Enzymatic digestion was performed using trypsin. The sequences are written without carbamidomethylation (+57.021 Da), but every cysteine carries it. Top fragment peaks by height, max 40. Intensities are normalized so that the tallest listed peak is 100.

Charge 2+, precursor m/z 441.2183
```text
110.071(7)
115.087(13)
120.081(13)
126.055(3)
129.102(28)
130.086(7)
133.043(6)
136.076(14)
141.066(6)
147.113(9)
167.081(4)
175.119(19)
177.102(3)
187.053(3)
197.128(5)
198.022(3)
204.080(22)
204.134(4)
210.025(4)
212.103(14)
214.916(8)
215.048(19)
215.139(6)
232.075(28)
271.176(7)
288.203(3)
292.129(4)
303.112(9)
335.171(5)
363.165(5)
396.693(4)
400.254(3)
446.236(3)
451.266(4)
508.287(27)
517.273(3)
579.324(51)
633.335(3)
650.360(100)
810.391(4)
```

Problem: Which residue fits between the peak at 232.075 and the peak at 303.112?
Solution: The two peaks differ by 71.037; this matches alanine (A), residue mass 71.037.

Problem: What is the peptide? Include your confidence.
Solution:
* ACAAGYIR | confident, 99%

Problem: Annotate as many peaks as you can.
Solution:
m/z 133.04: imm(C(cam))
m/z 136.08: imm(Y)
m/z 175.12: y1
m/z 204.08: a2
m/z 232.08: b2
m/z 271.18: y2-NH3
m/z 288.20: y2
m/z 292.13: internal AGY
m/z 303.11: b3
m/z 363.17: internal AAGY
m/z 451.27: y3
m/z 508.29: y4
m/z 579.32: y5
m/z 633.34: y6-NH3
m/z 650.36: y6
m/z 810.39: y7

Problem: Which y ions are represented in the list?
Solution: y1, y2, y3, y4, y5, y6 and y7.

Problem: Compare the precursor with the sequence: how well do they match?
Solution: Taking 441.2185 as the calculated m/z, the error equals -0.5 ppm.

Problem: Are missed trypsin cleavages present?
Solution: Zero.